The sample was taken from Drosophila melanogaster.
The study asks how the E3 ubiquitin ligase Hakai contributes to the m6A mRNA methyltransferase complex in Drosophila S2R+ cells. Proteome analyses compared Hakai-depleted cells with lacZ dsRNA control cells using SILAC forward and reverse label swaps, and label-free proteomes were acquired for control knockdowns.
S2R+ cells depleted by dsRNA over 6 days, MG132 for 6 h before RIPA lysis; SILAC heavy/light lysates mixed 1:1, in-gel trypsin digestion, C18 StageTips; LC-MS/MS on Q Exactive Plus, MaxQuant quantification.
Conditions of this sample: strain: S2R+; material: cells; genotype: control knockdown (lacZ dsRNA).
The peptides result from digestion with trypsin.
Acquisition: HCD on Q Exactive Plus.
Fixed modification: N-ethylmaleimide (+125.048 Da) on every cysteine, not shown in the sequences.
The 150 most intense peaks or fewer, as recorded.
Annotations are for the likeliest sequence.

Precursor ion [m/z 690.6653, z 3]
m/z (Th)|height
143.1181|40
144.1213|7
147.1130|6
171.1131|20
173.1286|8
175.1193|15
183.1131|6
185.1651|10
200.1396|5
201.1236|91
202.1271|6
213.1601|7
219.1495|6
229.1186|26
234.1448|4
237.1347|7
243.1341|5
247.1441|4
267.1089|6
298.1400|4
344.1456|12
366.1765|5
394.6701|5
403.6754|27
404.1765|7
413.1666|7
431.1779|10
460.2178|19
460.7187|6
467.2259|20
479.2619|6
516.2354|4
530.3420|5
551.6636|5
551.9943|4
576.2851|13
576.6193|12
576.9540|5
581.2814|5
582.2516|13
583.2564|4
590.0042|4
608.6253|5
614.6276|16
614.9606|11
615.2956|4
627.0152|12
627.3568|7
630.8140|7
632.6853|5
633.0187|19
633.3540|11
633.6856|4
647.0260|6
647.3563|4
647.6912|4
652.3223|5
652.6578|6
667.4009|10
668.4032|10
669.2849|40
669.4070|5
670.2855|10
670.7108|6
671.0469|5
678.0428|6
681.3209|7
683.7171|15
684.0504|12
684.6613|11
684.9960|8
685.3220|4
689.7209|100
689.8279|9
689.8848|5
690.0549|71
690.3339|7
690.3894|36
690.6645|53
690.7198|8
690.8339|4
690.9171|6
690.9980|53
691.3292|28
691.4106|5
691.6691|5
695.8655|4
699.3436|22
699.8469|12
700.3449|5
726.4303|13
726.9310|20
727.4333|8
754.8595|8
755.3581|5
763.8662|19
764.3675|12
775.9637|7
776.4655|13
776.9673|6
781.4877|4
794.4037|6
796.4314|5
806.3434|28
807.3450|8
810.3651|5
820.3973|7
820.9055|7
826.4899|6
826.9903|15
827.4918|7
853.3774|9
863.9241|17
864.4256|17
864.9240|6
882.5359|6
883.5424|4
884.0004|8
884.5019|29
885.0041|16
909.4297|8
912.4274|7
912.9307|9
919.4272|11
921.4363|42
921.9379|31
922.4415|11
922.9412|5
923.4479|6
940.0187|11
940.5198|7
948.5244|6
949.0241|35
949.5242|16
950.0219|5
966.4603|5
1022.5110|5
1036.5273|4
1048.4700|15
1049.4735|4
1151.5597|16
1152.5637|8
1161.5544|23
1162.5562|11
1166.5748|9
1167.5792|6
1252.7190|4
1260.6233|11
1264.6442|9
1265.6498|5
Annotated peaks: 175.12: y1, 467.23: y3, 582.25: y4, 669.28: y5, 806.34: y6, 403.68: y6(2+), 919.43: y7, 460.22: y7(2+), 1048.47: y8, 1161.55: y9, 581.28: y9(2+), 1260.62: y10, 630.81: y10(2+), 699.34: y11(2+), 763.87: y12(2+), 863.92: y14(2+), 921.44: y15(2+), 614.63: y15(3+), 652.32: y16(3+), 229.12: b2, 344.15: b3, 431.18: b4, 810.37: b7, 909.43: b8, 1022.51: b9, 1151.56: b10, 576.29: b10(2+), 1264.64: b11, 394.67: y6-H2O(2+), 754.86: y12-H2O(2+), 912.43: y15-H2O(2+), 912.93: y15-NH3(2+), 413.17: b4-H2O, 201.12: a2, 684.66: precursor-H2O(3+), 690.66: precursor(3+), 185.17: internal-VL-CO, 213.16: internal-VL, 237.13: internal-HV, 243.13: internal-LE, 267.11: internal-EH, 366.18: internal-EHV, 479.26: internal-LEHV, 202.13: a2 iso1, 404.18: y6(2+) iso1, 460.72: y7(2+) iso1, 583.26: y4 iso1, 614.96: y15(3+) iso1, 615.30: y15(3+) iso2, 652.66: y16(3+) iso1, 670.29: y5 iso1, 685.00: precursor-H2O(3+) iso1, 699.85: y11(2+) iso1, 700.34: y11(2+) iso2, 755.36: y12-H2O(2+) iso1, 764.37: y12(2+) iso1, 807.35: y6 iso1, 864.43: y14(2+) iso1, 864.92: y14(2+) iso2, 921.94: y15(2+) iso1, 922.44: y15(2+) iso2, 922.94: y15(2+) iso3, 1049.47: y8 iso1, 1152.56: b10 iso1, 1162.56: y9 iso1, 1265.65: b11 iso1
Proposed sequence: DLDSLEHVLEIHSDYER [high, 99%]
Modified residues: none | Molecular formula: C89H136N24O33 | Error: +1.9 ppm | Intensity explained: 48% | Bond coverage: 15 of 16 | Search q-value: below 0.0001 | Source protein: Short stop, isoform H (shot, A1Z9J3) | Order not shown by the fragments: Y15-E16